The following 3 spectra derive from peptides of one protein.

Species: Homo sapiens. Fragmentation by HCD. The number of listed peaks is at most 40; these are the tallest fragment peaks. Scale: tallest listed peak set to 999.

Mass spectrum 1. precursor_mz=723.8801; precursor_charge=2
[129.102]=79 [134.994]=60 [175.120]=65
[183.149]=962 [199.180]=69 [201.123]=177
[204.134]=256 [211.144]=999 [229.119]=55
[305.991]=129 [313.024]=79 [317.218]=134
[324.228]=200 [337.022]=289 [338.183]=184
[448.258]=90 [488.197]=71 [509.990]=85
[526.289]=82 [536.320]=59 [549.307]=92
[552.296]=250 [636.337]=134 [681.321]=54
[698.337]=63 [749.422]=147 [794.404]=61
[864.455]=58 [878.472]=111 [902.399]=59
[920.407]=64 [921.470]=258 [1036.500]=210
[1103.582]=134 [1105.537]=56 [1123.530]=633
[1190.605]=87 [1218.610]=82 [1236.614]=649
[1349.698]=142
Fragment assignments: [(204.13, "y2"), (317.22, "y3"), (448.26, "y4"), (549.31, "y5"), (636.34, "y6"), (749.42, "y7"), (864.46, "y8"), (921.47, "y9"), (1036.50, "y10"), (1123.53, "y11"), (1236.61, "y12"), (1349.70, "y13"), (211.14, "b2"), (324.23, "b3"), (526.29, "b5"), (698.34, "b7"), (129.10, "y1-H2O"), (1218.61, "y12-H2O"), (183.15, "a2"), (201.12, "internal-LS"), (229.12, "internal-DL")]
Interpretation: PLLSDGDLSTMIGK (0.99)

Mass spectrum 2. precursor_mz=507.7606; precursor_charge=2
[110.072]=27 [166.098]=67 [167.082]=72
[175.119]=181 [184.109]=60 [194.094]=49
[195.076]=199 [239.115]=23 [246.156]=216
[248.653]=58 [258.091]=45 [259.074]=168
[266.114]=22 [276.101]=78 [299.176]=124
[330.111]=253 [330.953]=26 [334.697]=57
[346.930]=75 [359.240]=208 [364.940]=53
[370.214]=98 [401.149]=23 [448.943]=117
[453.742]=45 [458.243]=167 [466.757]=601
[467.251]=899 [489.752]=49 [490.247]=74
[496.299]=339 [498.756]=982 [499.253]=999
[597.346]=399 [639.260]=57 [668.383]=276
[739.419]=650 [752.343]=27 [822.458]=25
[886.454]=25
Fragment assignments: [(175.12, "y1"), (246.16, "y2"), (359.24, "y3"), (496.30, "y4"), (248.65, "y4^2"), (597.35, "y5"), (299.18, "y5^2"), (668.38, "y6"), (334.70, "y6^2"), (739.42, "y7"), (370.21, "y7^2"), (886.45, "y8"), (276.10, "b2"), (822.46, "y8-CH4SO"), (258.09, "b2-H2O"), (259.07, "b2-NH3"), (330.11, "b3-NH3"), (401.15, "b4-NH3"), (639.26, "b6-NH3"), (752.34, "b7-NH3"), (498.76, "prec-H2O^2"), (499.25, "prec-NH3^2"), (239.12, "internal-TH"), (110.07, "imm. H")]
Interpretation: QM[+15.9949]AATHIAR (0.99)

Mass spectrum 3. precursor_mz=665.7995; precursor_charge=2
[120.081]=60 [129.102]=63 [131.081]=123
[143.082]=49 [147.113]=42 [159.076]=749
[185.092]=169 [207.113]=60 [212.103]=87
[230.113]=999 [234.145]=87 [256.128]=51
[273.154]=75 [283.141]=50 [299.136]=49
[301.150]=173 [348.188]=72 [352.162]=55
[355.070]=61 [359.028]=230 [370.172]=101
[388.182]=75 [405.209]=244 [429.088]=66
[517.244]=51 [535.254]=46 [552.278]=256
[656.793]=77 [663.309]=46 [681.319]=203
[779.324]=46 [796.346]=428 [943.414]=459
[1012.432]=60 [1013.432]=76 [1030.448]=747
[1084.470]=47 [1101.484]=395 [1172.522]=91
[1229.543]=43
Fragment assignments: [(147.11, "y1"), (234.15, "y2"), (348.19, "y3"), (405.21, "y4"), (552.28, "y5"), (681.32, "y6"), (796.35, "y7"), (943.41, "y8"), (1030.45, "y9"), (1101.48, "y10"), (1172.52, "y11"), (1229.54, "y12"), (159.08, "b2"), (230.11, "b3"), (301.15, "b4"), (388.18, "b5"), (535.25, "b6"), (779.32, "b8"), (129.10, "y1-H2O"), (663.31, "y6-H2O"), (1012.43, "y9-H2O"), (212.10, "b3-H2O"), (283.14, "b4-H2O"), (370.17, "b5-H2O"), (517.24, "b6-H2O"), (131.08, "a2"), (273.15, "a4"), (656.79, "prec-H2O^2"), (143.08, "internal-AA"), (120.08, "imm. F"), (1013.43, "y9-H2O 13C")]
Interpretation: TGAASFDEFGNSK (0.99)

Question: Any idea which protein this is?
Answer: Transcription initiation factor IIB (GTF2B, Q00403).

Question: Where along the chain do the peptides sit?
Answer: PLLSDGDLSTMIGK (73-86), TGAASFDEFGNSK (88-100), QMAATHIAR (229-237).

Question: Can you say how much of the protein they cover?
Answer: 36 of 316 residues covered (11%).